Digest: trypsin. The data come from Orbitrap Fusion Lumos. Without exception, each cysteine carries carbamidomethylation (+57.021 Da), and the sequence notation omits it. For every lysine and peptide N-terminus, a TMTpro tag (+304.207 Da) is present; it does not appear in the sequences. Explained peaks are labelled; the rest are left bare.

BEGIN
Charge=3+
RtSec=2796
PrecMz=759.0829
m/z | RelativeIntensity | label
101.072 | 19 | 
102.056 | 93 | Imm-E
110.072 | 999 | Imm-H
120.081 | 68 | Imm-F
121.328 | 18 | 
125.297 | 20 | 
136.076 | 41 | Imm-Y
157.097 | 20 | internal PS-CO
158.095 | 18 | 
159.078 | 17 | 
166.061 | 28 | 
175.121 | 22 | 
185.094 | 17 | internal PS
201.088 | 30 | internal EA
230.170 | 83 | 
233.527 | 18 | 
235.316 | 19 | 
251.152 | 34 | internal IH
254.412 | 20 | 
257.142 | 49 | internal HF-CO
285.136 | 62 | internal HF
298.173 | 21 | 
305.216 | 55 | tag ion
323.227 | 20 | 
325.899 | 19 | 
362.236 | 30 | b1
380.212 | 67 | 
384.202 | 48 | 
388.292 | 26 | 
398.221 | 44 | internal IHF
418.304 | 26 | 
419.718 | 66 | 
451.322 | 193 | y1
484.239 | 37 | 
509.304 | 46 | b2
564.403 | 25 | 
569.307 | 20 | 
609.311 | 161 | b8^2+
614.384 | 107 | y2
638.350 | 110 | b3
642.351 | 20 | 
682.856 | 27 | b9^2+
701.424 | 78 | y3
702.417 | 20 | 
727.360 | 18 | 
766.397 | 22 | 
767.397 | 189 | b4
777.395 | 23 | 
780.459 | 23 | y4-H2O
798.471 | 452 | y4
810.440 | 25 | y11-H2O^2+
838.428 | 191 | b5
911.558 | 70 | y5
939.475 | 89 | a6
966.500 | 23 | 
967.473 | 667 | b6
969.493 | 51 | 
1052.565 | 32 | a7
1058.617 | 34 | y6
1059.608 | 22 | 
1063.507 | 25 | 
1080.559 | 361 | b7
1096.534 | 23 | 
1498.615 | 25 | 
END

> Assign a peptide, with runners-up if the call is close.
GFEEAEIHFLPSYK [very strong]

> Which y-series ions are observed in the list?
y1, y2, y3, y4, y5 and y6.